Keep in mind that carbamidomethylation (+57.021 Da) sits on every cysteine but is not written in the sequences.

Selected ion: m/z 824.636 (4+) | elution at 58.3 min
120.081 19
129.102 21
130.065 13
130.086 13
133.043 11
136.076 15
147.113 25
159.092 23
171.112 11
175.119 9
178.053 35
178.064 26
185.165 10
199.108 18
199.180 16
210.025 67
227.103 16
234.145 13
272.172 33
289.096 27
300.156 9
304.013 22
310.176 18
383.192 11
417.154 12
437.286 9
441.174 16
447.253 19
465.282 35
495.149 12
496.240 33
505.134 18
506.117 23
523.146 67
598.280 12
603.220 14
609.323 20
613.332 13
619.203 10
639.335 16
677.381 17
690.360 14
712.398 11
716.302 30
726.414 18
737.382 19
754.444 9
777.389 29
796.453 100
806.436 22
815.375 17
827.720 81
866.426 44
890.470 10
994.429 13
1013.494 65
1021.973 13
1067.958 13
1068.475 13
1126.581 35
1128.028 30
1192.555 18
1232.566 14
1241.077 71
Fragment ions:
y(20)+++	827.720
y(20)++	1241.077
b(6)	716.302
y(18)++	1128.028
b(2)	289.096
y(1)	147.113
imm. W	159.092
y(1)-H2O	129.102
imm. F	120.081
y(19)++	1192.555
b(7)	815.375
imm. Y	136.076
y(20)-NH3++	1232.566
b(5)	603.220
y(1)-NH3	130.086
y(2)	234.145
b(3)	417.154
a(1)	133.043
VPEG internal	383.192
EGL internal	300.156
Match: CQQEGLVPEGGVEEERDHWQQFYFLSK (fairly confident, 90%)
Modifications: only the fixed ones
Formula: C146H211N39O47S
Calculated monoisotopic mass: 3294.5040 Da
Intensity explained: 31%
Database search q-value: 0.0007
Protein match: F-box only protein 2 (FBXO2, Q9UK22)
Location: 92-118

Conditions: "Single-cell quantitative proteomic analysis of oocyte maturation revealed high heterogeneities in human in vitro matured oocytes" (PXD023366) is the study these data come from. Source organism: Homo sapiens. The sample: material: oocyte (single cell); time: germinal vesicle stage; treatment: none (immature). The sample was digested using trypsin. MS instrument: Q Exactive HF | fragmentation: HCD.